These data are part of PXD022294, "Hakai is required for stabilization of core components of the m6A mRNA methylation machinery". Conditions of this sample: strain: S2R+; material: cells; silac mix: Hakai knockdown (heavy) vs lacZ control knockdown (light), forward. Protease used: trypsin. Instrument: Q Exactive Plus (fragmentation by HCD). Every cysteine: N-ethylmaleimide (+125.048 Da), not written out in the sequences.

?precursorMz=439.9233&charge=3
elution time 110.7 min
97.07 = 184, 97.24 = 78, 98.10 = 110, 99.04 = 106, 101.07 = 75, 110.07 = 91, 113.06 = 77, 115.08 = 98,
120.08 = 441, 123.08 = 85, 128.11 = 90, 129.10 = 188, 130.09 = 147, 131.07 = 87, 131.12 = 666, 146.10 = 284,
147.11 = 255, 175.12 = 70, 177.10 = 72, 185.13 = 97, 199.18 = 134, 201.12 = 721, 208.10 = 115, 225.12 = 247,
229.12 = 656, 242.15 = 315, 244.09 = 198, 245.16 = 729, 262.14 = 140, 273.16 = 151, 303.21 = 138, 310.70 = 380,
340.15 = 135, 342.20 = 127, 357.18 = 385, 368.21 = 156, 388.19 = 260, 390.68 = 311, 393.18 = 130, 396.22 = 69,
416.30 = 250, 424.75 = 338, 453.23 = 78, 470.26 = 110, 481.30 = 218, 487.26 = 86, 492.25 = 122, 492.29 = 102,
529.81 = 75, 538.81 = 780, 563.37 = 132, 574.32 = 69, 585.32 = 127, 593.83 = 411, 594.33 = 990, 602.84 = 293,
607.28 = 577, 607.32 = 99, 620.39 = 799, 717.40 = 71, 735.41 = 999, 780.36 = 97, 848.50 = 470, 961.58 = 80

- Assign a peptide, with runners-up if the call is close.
  LQDLLDGFIRK
Confidence: near certain

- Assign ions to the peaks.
  101.07 → Q immonium
120.08 → F immonium
129.10 → y1-H2O+
130.09 → y1-NH3+
147.11 → y1+
201.12 → int. DL-CO
225.12 → b2-NH3+
229.12 → int. DL
242.15 → b2+
244.09 → int. QD
303.21 → y2+
310.70 → y5++
340.15 → b3-NH3+
342.20 → int. DLL
357.18 → b3+
368.21 → y6++
416.30 → y3+
424.75 → y7++
453.23 → b4-NH3+
470.26 → b4+
481.30 → y8++
529.81 → y9-H2O++
538.81 → y9++
563.37 → y4+
593.83 → y10-H2O++
594.33 → y10-NH3++
602.84 → y10++
620.39 → y5+
717.40 → y6-H2O+
735.41 → y6+
848.50 → y7+
961.58 → y8+

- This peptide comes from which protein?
  Eukaryotic translation initiation factor 5 (eIF5, Q9VXK6), residues 86 to 96.

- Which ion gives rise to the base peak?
  Ion: y6+. m/z: 735.41. Corresponds to the last 6 residues (DGFIRK), charge 1+.

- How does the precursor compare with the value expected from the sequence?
  Error +2.1 ppm vs. calculated m/z 439.9224.